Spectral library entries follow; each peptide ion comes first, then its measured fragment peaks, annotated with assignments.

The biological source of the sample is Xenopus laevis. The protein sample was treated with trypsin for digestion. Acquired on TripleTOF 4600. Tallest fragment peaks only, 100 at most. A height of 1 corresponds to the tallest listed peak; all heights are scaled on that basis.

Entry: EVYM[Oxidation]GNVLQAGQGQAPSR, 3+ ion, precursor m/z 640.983
m_z: 201.123 | RelativeIntensity: 0.12 | annotation: a2 / m_z: 229.130 | RelativeIntensity: 0.05
m_z: 230.103 | RelativeIntensity: 0.13 / m_z: 257.129 | RelativeIntensity: 0.04
m_z: 262.154 | RelativeIntensity: 0.05 | annotation: y2 / m_z: 271.138 | RelativeIntensity: 0.05 | annotation: y5-17^2
m_z: 297.124 | RelativeIntensity: 0.04 / m_z: 299.161 | RelativeIntensity: 0.04 | annotation: y6-18^2
m_z: 319.105 | RelativeIntensity: 0.09 / m_z: 329.149 | RelativeIntensity: 0.04
m_z: 342.178 | RelativeIntensity: 0.10 | annotation: y3-17 / m_z: 343.188 | RelativeIntensity: 0.04
m_z: 359.205 | RelativeIntensity: 0.27 | annotation: y3 / m_z: 372.200 | RelativeIntensity: 0.04 | annotation: y7^2
m_z: 385.165 | RelativeIntensity: 0.06 / m_z: 392.180 | RelativeIntensity: 0.08 | annotation: b3
m_z: 413.226 | RelativeIntensity: 0.05 / m_z: 418.179 | RelativeIntensity: 0.05 | annotation: M[Oxidation]GNV internal
m_z: 420.144 | RelativeIntensity: 0.04 / m_z: 425.176 | RelativeIntensity: 0.06
m_z: 430.244 | RelativeIntensity: 0.39 | annotation: y4 / m_z: 436.206 | RelativeIntensity: 0.09
m_z: 462.234 | RelativeIntensity: 0.03 / m_z: 482.177 | RelativeIntensity: 0.11 | annotation: YM[Oxidation]GN internal
m_z: 491.759 | RelativeIntensity: 0.04 / m_z: 496.202 | RelativeIntensity: 0.04
m_z: 500.241 | RelativeIntensity: 0.10 / m_z: 513.271 | RelativeIntensity: 0.04
m_z: 517.269 | RelativeIntensity: 0.04 / m_z: 521.213 | RelativeIntensity: 0.14 | annotation: b4-18
m_z: 525.748 | RelativeIntensity: 0.04 / m_z: 536.209 | RelativeIntensity: 0.05
m_z: 539.242 | RelativeIntensity: 0.06 / m_z: 541.253 | RelativeIntensity: 0.04
m_z: 553.255 | RelativeIntensity: 0.04 / m_z: 558.303 | RelativeIntensity: 0.18 | annotation: y5
m_z: 564.224 | RelativeIntensity: 0.04 / m_z: 581.254 | RelativeIntensity: 0.16
m_z: 596.262 | RelativeIntensity: 0.07 / m_z: 598.304 | RelativeIntensity: 0.06 | annotation: y6-17
m_z: 615.324 | RelativeIntensity: 0.96 | annotation: y6 / m_z: 618.336 | RelativeIntensity: 0.04
m_z: 621.255 | RelativeIntensity: 0.05 / m_z: 621.272 | RelativeIntensity: 0.04
m_z: 628.272 | RelativeIntensity: 0.04 / m_z: 629.268 | RelativeIntensity: 0.06
m_z: 646.322 | RelativeIntensity: 0.04 / m_z: 647.270 | RelativeIntensity: 0.06
m_z: 647.303 | RelativeIntensity: 0.06 / m_z: 649.299 | RelativeIntensity: 0.05
m_z: 666.317 | RelativeIntensity: 0.05 / m_z: 677.321 | RelativeIntensity: 0.05
m_z: 682.312 | RelativeIntensity: 0.06 / m_z: 692.270 | RelativeIntensity: 0.08 | annotation: b6-18
m_z: 693.255 | RelativeIntensity: 0.12 | annotation: b6-17 / m_z: 710.287 | RelativeIntensity: 0.27 | annotation: b6
m_z: 727.347 | RelativeIntensity: 0.17 / m_z: 743.390 | RelativeIntensity: 0.40 | annotation: y7
m_z: 746.345 | RelativeIntensity: 0.03 / m_z: 747.333 | RelativeIntensity: 0.13
m_z: 764.339 | RelativeIntensity: 0.13 / m_z: 780.436 | RelativeIntensity: 0.09
m_z: 781.416 | RelativeIntensity: 0.05 / m_z: 784.370 | RelativeIntensity: 0.04
m_z: 791.343 | RelativeIntensity: 0.62 | annotation: b7-18 / m_z: 800.407 | RelativeIntensity: 1.00 | annotation: y8
m_z: 809.352 | RelativeIntensity: 0.52 | annotation: b7 / m_z: 822.394 | RelativeIntensity: 0.05
m_z: 840.423 | RelativeIntensity: 0.03 / m_z: 854.411 | RelativeIntensity: 0.13 | annotation: y9-17
m_z: 871.444 | RelativeIntensity: 0.87 | annotation: y9 / m_z: 876.424 | RelativeIntensity: 0.03
m_z: 904.387 | RelativeIntensity: 0.04 / m_z: 905.425 | RelativeIntensity: 0.10 | annotation: b8-17
m_z: 907.382 | RelativeIntensity: 0.04 / m_z: 907.449 | RelativeIntensity: 0.05
m_z: 908.495 | RelativeIntensity: 0.02 / m_z: 922.437 | RelativeIntensity: 0.17 | annotation: b8
m_z: 922.443 | RelativeIntensity: 0.08 / m_z: 971.485 | RelativeIntensity: 0.04
m_z: 981.489 | RelativeIntensity: 0.15 | annotation: y10-18 / m_z: 981.512 | RelativeIntensity: 0.03
m_z: 982.484 | RelativeIntensity: 0.18 | annotation: y10-17 / m_z: 999.507 | RelativeIntensity: 0.43 | annotation: y10
m_z: 1008.529 | RelativeIntensity: 0.12 / m_z: 1009.516 | RelativeIntensity: 0.05
m_z: 1033.477 | RelativeIntensity: 0.05 | annotation: b9-17 / m_z: 1050.538 | RelativeIntensity: 0.05
m_z: 1059.492 | RelativeIntensity: 0.04 / m_z: 1112.580 | RelativeIntensity: 0.06 | annotation: y11
m_z: 1178.548 | RelativeIntensity: 0.04 | annotation: b11 / m_z: 1211.662 | RelativeIntensity: 0.02 | annotation: y12
m_z: 1279.697 | RelativeIntensity: 0.05 / m_z: 1345.664 | RelativeIntensity: 0.02
m_z: 1513.754 | RelativeIntensity: 0.04
Probability correct: 99%

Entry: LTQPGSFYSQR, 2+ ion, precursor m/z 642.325
m_z: 335.134 | RelativeIntensity: 0.04 / m_z: 343.196 | RelativeIntensity: 0.03 | annotation: b3
m_z: 390.198 | RelativeIntensity: 0.05 / m_z: 553.272 | RelativeIntensity: 0.04 | annotation: y4
m_z: 700.338 | RelativeIntensity: 0.02 | annotation: y5 / m_z: 804.408 | RelativeIntensity: 0.05
m_z: 825.424 | RelativeIntensity: 0.02 / m_z: 833.419 | RelativeIntensity: 0.05
m_z: 834.451 | RelativeIntensity: 0.03 / m_z: 835.441 | RelativeIntensity: 0.01
m_z: 844.394 | RelativeIntensity: 0.10 | annotation: y7 / m_z: 921.471 | RelativeIntensity: 0.05
m_z: 923.450 | RelativeIntensity: 0.04 / m_z: 924.438 | RelativeIntensity: 0.04
m_z: 941.443 | RelativeIntensity: 0.11 | annotation: y8 / m_z: 941.454 | RelativeIntensity: 1.00
m_z: 1051.501 | RelativeIntensity: 0.13 | annotation: y9-18 / m_z: 1069.517 | RelativeIntensity: 0.05
m_z: 1070.427 | RelativeIntensity: 0.03 / m_z: 1107.530 | RelativeIntensity: 0.06
m_z: 1180.628 | RelativeIntensity: 0.02
Probability correct: 99%

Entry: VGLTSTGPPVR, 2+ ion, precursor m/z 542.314
m_z: 215.128 | RelativeIntensity: 0.06 / m_z: 270.156 | RelativeIntensity: 0.05
m_z: 327.163 | RelativeIntensity: 0.08 / m_z: 329.210 | RelativeIntensity: 0.05
m_z: 353.198 | RelativeIntensity: 0.13 / m_z: 371.233 | RelativeIntensity: 0.11 | annotation: b4
m_z: 390.211 | RelativeIntensity: 0.04 / m_z: 408.249 | RelativeIntensity: 0.06
m_z: 451.270 | RelativeIntensity: 0.06 | annotation: y4-17 / m_z: 457.252 | RelativeIntensity: 0.05
m_z: 468.293 | RelativeIntensity: 0.32 | annotation: y4 / m_z: 508.299 | RelativeIntensity: 0.09 | annotation: y5-17
m_z: 524.805 | RelativeIntensity: 0.08 / m_z: 525.320 | RelativeIntensity: 0.34 | annotation: y5
m_z: 598.332 | RelativeIntensity: 0.05 | annotation: b7-18 / m_z: 601.294 | RelativeIntensity: 0.04
m_z: 608.348 | RelativeIntensity: 0.04 | annotation: y6-18 / m_z: 618.312 | RelativeIntensity: 0.02
m_z: 626.363 | RelativeIntensity: 0.47 | annotation: y6 / m_z: 636.343 | RelativeIntensity: 0.04
m_z: 660.357 | RelativeIntensity: 0.02 / m_z: 677.391 | RelativeIntensity: 0.10
m_z: 695.391 | RelativeIntensity: 0.04 | annotation: y7-18 / m_z: 697.373 | RelativeIntensity: 0.05
m_z: 713.399 | RelativeIntensity: 0.89 | annotation: y7 / m_z: 717.402 | RelativeIntensity: 0.03
m_z: 734.407 | RelativeIntensity: 0.02 / m_z: 740.361 | RelativeIntensity: 0.02
m_z: 778.427 | RelativeIntensity: 0.10 / m_z: 796.466 | RelativeIntensity: 0.03
m_z: 797.443 | RelativeIntensity: 0.02 / m_z: 811.874 | RelativeIntensity: 0.02
m_z: 814.455 | RelativeIntensity: 1.00 | annotation: y8 / m_z: 824.398 | RelativeIntensity: 0.03
m_z: 927.532 | RelativeIntensity: 0.14 | annotation: y9 / m_z: 966.543 | RelativeIntensity: 0.09 | annotation: y10-18
m_z: 984.576 | RelativeIntensity: 0.35 / m_z: 994.547 | RelativeIntensity: 0.02
m_z: 1065.619 | RelativeIntensity: 0.23 / m_z: 1083.627 | RelativeIntensity: 0.24 | annotation: parent
Probability correct: 99%

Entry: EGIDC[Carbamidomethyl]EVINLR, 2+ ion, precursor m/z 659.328
m_z: 201.099 | RelativeIntensity: 0.13 / m_z: 243.136 | RelativeIntensity: 0.53
m_z: 282.142 | RelativeIntensity: 0.20 | annotation: b3-18 / m_z: 328.147 | RelativeIntensity: 0.13
m_z: 338.202 | RelativeIntensity: 0.16 / m_z: 356.224 | RelativeIntensity: 0.28
m_z: 389.150 | RelativeIntensity: 0.16 / m_z: 397.182 | RelativeIntensity: 0.16 | annotation: b4-18
m_z: 402.244 | RelativeIntensity: 0.28 | annotation: y3 / m_z: 405.107 | RelativeIntensity: 0.32
m_z: 413.216 | RelativeIntensity: 0.20 / m_z: 414.198 | RelativeIntensity: 0.16
m_z: 415.190 | RelativeIntensity: 0.12 | annotation: b4 / m_z: 423.301 | RelativeIntensity: 0.12
m_z: 452.262 | RelativeIntensity: 0.12 / m_z: 461.208 | RelativeIntensity: 0.12
m_z: 466.205 | RelativeIntensity: 0.20 / m_z: 470.299 | RelativeIntensity: 0.12
m_z: 498.323 | RelativeIntensity: 0.12 / m_z: 515.328 | RelativeIntensity: 0.64 | annotation: y4
m_z: 574.280 | RelativeIntensity: 0.13 / m_z: 576.238 | RelativeIntensity: 0.13
m_z: 594.271 | RelativeIntensity: 0.12 / m_z: 614.405 | RelativeIntensity: 0.52 | annotation: y5
m_z: 624.370 | RelativeIntensity: 0.13 / m_z: 632.360 | RelativeIntensity: 0.12
m_z: 643.278 | RelativeIntensity: 0.12 / m_z: 662.369 | RelativeIntensity: 0.08
m_z: 666.363 | RelativeIntensity: 0.08 / m_z: 667.390 | RelativeIntensity: 0.08
m_z: 670.266 | RelativeIntensity: 0.12 / m_z: 672.340 | RelativeIntensity: 0.08
m_z: 686.235 | RelativeIntensity: 0.12 | annotation: b6-18 / m_z: 726.432 | RelativeIntensity: 0.12 | annotation: y6-17
m_z: 729.368 | RelativeIntensity: 0.09 / m_z: 743.454 | RelativeIntensity: 0.63 | annotation: y6
m_z: 753.389 | RelativeIntensity: 0.13 / m_z: 763.352 | RelativeIntensity: 0.13
m_z: 803.428 | RelativeIntensity: 0.08 / m_z: 815.458 | RelativeIntensity: 0.12
m_z: 819.418 | RelativeIntensity: 0.08 / m_z: 858.504 | RelativeIntensity: 0.08
m_z: 873.435 | RelativeIntensity: 0.08 / m_z: 886.505 | RelativeIntensity: 0.08
m_z: 903.459 | RelativeIntensity: 0.62 | annotation: y7 / m_z: 939.534 | RelativeIntensity: 0.43
m_z: 965.506 | RelativeIntensity: 0.08 / m_z: 1000.513 | RelativeIntensity: 0.12 | annotation: y8-18
m_z: 1002.450 | RelativeIntensity: 0.12 / m_z: 1018.514 | RelativeIntensity: 1.00 | annotation: y8
m_z: 1051.502 | RelativeIntensity: 0.20 / m_z: 1052.607 | RelativeIntensity: 0.08
m_z: 1125.530 | RelativeIntensity: 0.08 | annotation: b10-18 / m_z: 1131.595 | RelativeIntensity: 0.08 | annotation: y9
m_z: 1282.507 | RelativeIntensity: 0.09 / m_z: 1312.752 | RelativeIntensity: 0.08
m_z: 1317.691 | RelativeIntensity: 0.41 / m_z: 1403.733 | RelativeIntensity: 0.09
m_z: 1493.842 | RelativeIntensity: 0.08
Probability correct: 99%

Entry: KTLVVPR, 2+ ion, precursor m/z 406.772
m_z: 255.144 | RelativeIntensity: 0.11 | annotation: y2-17 / m_z: 272.184 | RelativeIntensity: 0.04
m_z: 371.246 | RelativeIntensity: 0.06 | annotation: y3 / m_z: 444.254 | RelativeIntensity: 0.02
m_z: 470.309 | RelativeIntensity: 0.14 | annotation: y4 / m_z: 475.264 | RelativeIntensity: 0.05
m_z: 508.783 | RelativeIntensity: 0.03 / m_z: 583.396 | RelativeIntensity: 0.24 | annotation: y5
m_z: 588.343 | RelativeIntensity: 0.02 / m_z: 636.344 | RelativeIntensity: 0.02
m_z: 640.416 | RelativeIntensity: 0.02 / m_z: 641.376 | RelativeIntensity: 0.02
m_z: 666.442 | RelativeIntensity: 0.07 | annotation: y6-18 / m_z: 670.341 | RelativeIntensity: 0.02
m_z: 684.445 | RelativeIntensity: 0.46 | annotation: y6 / m_z: 694.442 | RelativeIntensity: 0.03
m_z: 700.363 | RelativeIntensity: 0.02 / m_z: 777.443 | RelativeIntensity: 0.06
m_z: 794.531 | RelativeIntensity: 0.19 / m_z: 795.519 | RelativeIntensity: 0.08
m_z: 812.540 | RelativeIntensity: 1.00 | annotation: parent / m_z: 901.494 | RelativeIntensity: 0.04
m_z: 902.471 | RelativeIntensity: 0.02 / m_z: 1014.500 | RelativeIntensity: 0.03
m_z: 1033.515 | RelativeIntensity: 0.03 / m_z: 1103.570 | RelativeIntensity: 0.04
m_z: 1115.563 | RelativeIntensity: 0.05
Probability correct: 98%

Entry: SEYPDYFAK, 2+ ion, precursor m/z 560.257
m_z: 213.087 | RelativeIntensity: 0.12 / m_z: 217.080 | RelativeIntensity: 0.27 | annotation: b2
m_z: 218.148 | RelativeIntensity: 0.05 | annotation: y2 / m_z: 219.138 | RelativeIntensity: 0.02
m_z: 230.111 | RelativeIntensity: 0.02 / m_z: 233.122 | RelativeIntensity: 0.02
m_z: 251.107 | RelativeIntensity: 0.02 / m_z: 283.145 | RelativeIntensity: 0.03
m_z: 284.130 | RelativeIntensity: 0.02 / m_z: 311.142 | RelativeIntensity: 0.02
m_z: 330.149 | RelativeIntensity: 0.02 / m_z: 335.128 | RelativeIntensity: 0.02
m_z: 348.161 | RelativeIntensity: 0.03 / m_z: 365.218 | RelativeIntensity: 0.07 | annotation: y3
m_z: 375.160 | RelativeIntensity: 0.02 / m_z: 376.153 | RelativeIntensity: 0.21 | annotation: YPD internal
m_z: 380.147 | RelativeIntensity: 0.05 | annotation: b3 / m_z: 382.198 | RelativeIntensity: 0.02
m_z: 383.190 | RelativeIntensity: 0.02 / m_z: 408.191 | RelativeIntensity: 0.02
m_z: 419.199 | RelativeIntensity: 0.02 / m_z: 426.172 | RelativeIntensity: 0.03
m_z: 434.202 | RelativeIntensity: 0.01 / m_z: 454.185 | RelativeIntensity: 0.02
m_z: 477.218 | RelativeIntensity: 0.03 / m_z: 478.211 | RelativeIntensity: 0.02
m_z: 495.229 | RelativeIntensity: 0.10 / m_z: 497.255 | RelativeIntensity: 0.03
m_z: 505.212 | RelativeIntensity: 0.02 / m_z: 511.224 | RelativeIntensity: 0.04
m_z: 523.226 | RelativeIntensity: 0.08 / m_z: 528.286 | RelativeIntensity: 0.17 | annotation: y4
m_z: 566.265 | RelativeIntensity: 0.07 / m_z: 576.258 | RelativeIntensity: 0.02
m_z: 594.259 | RelativeIntensity: 0.07 | annotation: PDYFA internal / m_z: 612.268 | RelativeIntensity: 0.04
m_z: 613.297 | RelativeIntensity: 0.02 / m_z: 625.293 | RelativeIntensity: 0.02 | annotation: y5-18
m_z: 643.313 | RelativeIntensity: 0.13 | annotation: y5 / m_z: 655.388 | RelativeIntensity: 0.01
m_z: 658.292 | RelativeIntensity: 0.06 / m_z: 668.269 | RelativeIntensity: 0.02
m_z: 686.321 | RelativeIntensity: 0.02 / m_z: 712.324 | RelativeIntensity: 0.02
m_z: 722.332 | RelativeIntensity: 0.02 / m_z: 723.297 | RelativeIntensity: 0.02
m_z: 723.380 | RelativeIntensity: 0.02 / m_z: 740.362 | RelativeIntensity: 0.13 | annotation: y6
m_z: 740.370 | RelativeIntensity: 1.00 / m_z: 757.325 | RelativeIntensity: 0.03
m_z: 761.245 | RelativeIntensity: 0.01 / m_z: 775.336 | RelativeIntensity: 0.02
m_z: 850.403 | RelativeIntensity: 0.01 / m_z: 865.452 | RelativeIntensity: 0.01
m_z: 879.442 | RelativeIntensity: 0.01 / m_z: 885.433 | RelativeIntensity: 0.04
m_z: 903.434 | RelativeIntensity: 0.13 | annotation: y7 / m_z: 903.438 | RelativeIntensity: 0.55
m_z: 974.499 | RelativeIntensity: 0.01 / m_z: 1014.488 | RelativeIntensity: 0.01
m_z: 1032.453 | RelativeIntensity: 0.01 | annotation: y8 / m_z: 1079.464 | RelativeIntensity: 0.02
m_z: 1119.543 | RelativeIntensity: 0.03
Probability correct: 99%